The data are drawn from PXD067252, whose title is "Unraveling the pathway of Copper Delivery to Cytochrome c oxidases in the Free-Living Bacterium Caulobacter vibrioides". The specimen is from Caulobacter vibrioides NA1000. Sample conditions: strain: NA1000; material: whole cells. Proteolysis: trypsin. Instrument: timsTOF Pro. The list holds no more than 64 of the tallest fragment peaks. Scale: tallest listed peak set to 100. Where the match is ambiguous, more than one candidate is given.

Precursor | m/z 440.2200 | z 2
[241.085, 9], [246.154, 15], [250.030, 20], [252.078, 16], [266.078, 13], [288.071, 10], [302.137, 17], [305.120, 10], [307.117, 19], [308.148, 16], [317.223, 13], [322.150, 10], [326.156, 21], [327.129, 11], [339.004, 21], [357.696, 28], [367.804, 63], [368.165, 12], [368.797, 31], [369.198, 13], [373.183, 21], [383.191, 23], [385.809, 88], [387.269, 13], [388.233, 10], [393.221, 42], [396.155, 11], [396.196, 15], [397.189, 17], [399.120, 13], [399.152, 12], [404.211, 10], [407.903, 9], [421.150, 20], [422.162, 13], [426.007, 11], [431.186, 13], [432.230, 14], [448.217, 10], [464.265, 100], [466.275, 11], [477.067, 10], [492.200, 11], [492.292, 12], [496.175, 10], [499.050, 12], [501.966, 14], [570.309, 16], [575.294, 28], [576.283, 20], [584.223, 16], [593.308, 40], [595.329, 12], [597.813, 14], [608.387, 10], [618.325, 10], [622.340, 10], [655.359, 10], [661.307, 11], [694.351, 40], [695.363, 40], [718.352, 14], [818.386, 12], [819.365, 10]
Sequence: ANTEAFAR (prob. 99%)
Modified residues: none
Formula: C37H58N12O13
Precursor error: +0.9 ppm
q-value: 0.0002
Protein: Lipoprotein (CCNA_01445, A0A0H3C6J5)
Position in protein: 125-132
Protein's organism: Caulobacter vibrioides
Order taken from the database: A1-N2, A7-R8
Peak labels: y2+ +AR at 246.154, y3+ +F at 393.221, y4+ +A at 464.265, y5+ +E at 593.308, y6+ +T at 694.351, y5-H2O+ at 575.294, y5-NH3+ at 576.283, y7-NH3++ at 396.196, b4-NH3+ at 399.152, internal-TEA at 302.137